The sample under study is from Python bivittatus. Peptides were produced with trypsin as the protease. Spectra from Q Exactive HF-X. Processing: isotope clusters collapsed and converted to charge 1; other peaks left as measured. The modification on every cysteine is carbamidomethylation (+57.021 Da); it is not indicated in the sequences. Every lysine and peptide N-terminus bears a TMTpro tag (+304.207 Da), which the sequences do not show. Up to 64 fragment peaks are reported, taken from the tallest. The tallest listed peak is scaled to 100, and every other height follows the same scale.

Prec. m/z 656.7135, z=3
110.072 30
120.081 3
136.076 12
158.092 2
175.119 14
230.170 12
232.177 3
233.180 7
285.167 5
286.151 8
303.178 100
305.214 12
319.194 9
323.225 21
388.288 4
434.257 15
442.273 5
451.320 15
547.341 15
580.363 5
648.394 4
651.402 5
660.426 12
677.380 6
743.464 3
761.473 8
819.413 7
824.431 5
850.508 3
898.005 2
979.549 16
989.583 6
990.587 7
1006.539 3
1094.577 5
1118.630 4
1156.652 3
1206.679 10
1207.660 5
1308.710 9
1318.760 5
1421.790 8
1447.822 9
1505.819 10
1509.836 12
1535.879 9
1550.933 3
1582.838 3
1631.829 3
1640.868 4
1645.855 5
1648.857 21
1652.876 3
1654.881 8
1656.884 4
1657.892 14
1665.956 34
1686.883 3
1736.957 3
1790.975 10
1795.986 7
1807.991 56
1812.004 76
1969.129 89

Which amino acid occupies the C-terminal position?
That is arginine (R).

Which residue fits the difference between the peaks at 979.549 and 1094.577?
The observed gap, 115.028, agrees with the residue mass of aspartate (D), 115.027.

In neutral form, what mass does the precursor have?
(m/z − 1.00728) × 3 = 1967.119 Da.

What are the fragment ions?
- 175.119: y1 +R
- 303.178: y2 +Q
- 850.508: y4 +KD
- 979.549: y5 +E
- 1094.577: y6 +D
- 1207.660: y7 +L
- 1308.710: y8 +T
- 1421.790: y9 +L
- 434.257: b1 +E
- 547.341: b2 +L
- 660.426: b3 +L
- 761.473: b4 +T
- 989.583: b6 +LD
- 1118.630: b7 +E
- 1550.933: b8 +K
- 1665.956: b9 +D
- 158.092: y1-NH3
- 285.167: y2-H2O
- 286.151: y2-NH3
- 743.464: b4-H2O
- 677.380: internal DEK
- 305.214: tag ion

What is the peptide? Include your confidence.
ELLTLDEKDQR
Confidence: 99%

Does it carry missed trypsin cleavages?
1 altogether: after K8.